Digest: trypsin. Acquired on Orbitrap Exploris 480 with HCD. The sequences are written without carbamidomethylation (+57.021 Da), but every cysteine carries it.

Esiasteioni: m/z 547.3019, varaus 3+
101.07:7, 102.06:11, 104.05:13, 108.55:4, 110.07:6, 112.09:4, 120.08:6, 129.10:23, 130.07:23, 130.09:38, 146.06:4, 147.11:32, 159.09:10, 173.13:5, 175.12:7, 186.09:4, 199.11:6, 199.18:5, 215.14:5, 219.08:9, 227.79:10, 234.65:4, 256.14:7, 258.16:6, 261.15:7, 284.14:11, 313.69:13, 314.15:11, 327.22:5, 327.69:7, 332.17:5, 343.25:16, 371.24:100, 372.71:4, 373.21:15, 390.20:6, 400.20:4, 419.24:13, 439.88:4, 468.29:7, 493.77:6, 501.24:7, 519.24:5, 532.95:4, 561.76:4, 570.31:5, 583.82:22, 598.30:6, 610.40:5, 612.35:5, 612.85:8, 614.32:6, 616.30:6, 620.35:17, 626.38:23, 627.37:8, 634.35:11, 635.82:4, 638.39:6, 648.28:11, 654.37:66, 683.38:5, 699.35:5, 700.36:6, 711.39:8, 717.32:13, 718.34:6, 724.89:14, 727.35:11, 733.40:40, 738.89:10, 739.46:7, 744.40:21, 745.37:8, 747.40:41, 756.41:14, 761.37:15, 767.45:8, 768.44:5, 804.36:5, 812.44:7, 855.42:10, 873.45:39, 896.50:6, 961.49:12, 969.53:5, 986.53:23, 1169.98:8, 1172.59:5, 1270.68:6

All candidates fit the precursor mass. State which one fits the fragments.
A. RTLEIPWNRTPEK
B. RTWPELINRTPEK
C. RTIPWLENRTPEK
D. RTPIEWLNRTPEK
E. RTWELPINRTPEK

C - RTIPWLENRTPEK. Series b and y, matched ions: 10 for A, 9 for B, 19 for C, 12 for D and 9 for E.

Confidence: 0.99
Peak labels:
371.24,b3
654.37,b5
747.40,b12^2
733.40,y12-H2O^2
873.45,y7
130.09,y1-NH3
147.11,y1
130.07,y2-NH3^2
986.53,y8
129.10,y1-H2O
583.82,b9^2
744.40,y6
343.25,a3
373.21,y3
634.35,b10^2
284.14,int PW
102.06,E immonium
738.89,b12-NH3^2
159.09,W immonium
855.42,y7-H2O
767.45,b6
468.29,b4
256.14,int PW-CO
327.69,b5^2
739.46,a6
199.11,int TP
493.77,y8^2
896.50,b7
258.16,b2
612.35,y5-H2O
1172.59,y9
215.14,int TI
234.65,b4^2
112.09,R-NH3 immonium
400.20,int ENR
372.71,y6^2